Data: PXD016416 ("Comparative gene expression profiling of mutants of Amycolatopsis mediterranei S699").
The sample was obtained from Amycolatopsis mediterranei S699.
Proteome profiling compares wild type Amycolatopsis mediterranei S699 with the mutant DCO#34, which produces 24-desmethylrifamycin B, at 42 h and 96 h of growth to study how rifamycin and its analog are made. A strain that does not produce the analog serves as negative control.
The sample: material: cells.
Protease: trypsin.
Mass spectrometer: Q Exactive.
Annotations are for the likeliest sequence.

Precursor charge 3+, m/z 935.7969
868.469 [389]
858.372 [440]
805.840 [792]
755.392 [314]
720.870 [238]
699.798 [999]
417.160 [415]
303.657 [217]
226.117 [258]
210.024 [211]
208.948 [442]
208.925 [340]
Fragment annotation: int. PQ 226.117 | y4 417.160 | y13++ 699.798 | b8-H2O 755.392 | y15++ 805.840 | y8 858.372 | b9-H2O 868.469
Potential peptides:
- LTGTALDTLLPVPDPQGEEPESKPEGD (0.60)
- none of these (0.40)
Observed mass: 2804.369 Da